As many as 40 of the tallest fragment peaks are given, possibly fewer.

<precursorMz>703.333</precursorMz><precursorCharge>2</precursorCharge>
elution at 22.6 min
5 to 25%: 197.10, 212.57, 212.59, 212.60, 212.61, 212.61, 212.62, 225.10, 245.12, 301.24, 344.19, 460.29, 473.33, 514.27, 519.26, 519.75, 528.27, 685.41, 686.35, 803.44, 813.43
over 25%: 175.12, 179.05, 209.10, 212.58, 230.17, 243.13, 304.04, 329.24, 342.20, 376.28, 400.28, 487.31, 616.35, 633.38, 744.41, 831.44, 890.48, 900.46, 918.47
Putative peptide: (+229.16)-VASEQSSHATC(+57.02)
Match probability: 0.99
Modifications: a TMT 6/10/11-plex tag on the N-terminus and carbamidomethylation on C11
Calculated mass: 1404.6506 Da
Explained intensity: 57%
Cleavages seen: 9 of 10
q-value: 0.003
Protein: Cytochrome b-c1 complex subunit 1, mitochondrial (Uqcrc1, Q9CZ13)
Location: 59-69
Residues the ladder does not order: A9-T10
Explained peaks:
y1 179.05
internal SH-CO 197.10
internal HA 209.10
internal SH 225.10
cleaved tag 230.17
a1 301.24
b1 329.24
b2 400.28
b3 487.31
b8-H2O^2+ 519.26
b8^2+ 528.27
b4 616.35
b5 744.41
a6 803.44
b6-H2O 813.43
b6 831.44
a7 890.48
b7-H2O 900.46
b7 918.47

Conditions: The sample was obtained from Mus musculus. Conditions of this sample: material: liver. Proteins were proteolysed with trypsin. Which instrument? Q Exactive HF.